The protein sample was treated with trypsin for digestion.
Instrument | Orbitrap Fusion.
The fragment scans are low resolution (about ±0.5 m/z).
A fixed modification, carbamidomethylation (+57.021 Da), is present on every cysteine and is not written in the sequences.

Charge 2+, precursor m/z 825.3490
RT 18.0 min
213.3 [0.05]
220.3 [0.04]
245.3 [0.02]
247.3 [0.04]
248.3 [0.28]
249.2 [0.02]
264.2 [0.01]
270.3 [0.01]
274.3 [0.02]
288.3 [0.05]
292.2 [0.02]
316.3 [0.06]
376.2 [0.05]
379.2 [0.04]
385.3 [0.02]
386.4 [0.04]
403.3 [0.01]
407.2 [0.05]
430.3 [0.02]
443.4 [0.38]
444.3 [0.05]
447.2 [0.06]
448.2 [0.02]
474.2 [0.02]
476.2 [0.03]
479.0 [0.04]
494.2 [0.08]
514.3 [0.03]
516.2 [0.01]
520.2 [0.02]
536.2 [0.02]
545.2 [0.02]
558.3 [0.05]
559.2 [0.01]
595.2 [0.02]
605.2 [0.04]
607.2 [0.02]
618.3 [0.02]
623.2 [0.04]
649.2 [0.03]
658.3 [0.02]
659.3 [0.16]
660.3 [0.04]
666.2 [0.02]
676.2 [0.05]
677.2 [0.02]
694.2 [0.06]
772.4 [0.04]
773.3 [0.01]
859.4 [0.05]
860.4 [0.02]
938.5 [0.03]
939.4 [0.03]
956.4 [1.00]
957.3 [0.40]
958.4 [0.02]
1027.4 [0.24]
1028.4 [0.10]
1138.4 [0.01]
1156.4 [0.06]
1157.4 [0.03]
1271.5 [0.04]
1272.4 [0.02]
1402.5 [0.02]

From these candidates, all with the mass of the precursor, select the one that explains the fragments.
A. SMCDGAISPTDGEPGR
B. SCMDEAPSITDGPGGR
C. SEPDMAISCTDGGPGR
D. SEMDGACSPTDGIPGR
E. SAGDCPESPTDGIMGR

B

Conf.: firm
Peak annotations: b2 at 248.3, b3 at 379.2, y4 at 386.4, y5 at 443.4, y5 M+1 at 444.3, b4-18 at 476.2, y10^2+ at 479.0, b4 at 494.2, y11^2+ at 514.3, y6 at 558.3, y6 M+1 at 559.2, b5-18 at 605.2, b5 at 623.2, y7 at 659.3, y7 M+1 at 660.3, b6-18 at 676.2, b6-18 M+1 at 677.2, b6 at 694.2, y8 at 772.4, y9 at 859.4, y10-18 at 938.5, y10 at 956.4, y10 M+1 at 957.3, y11 at 1027.4, y11 M+1 at 1028.4, y12 at 1156.4, y12 M+1 at 1157.4, y13 at 1271.5, y13 M+1 at 1272.4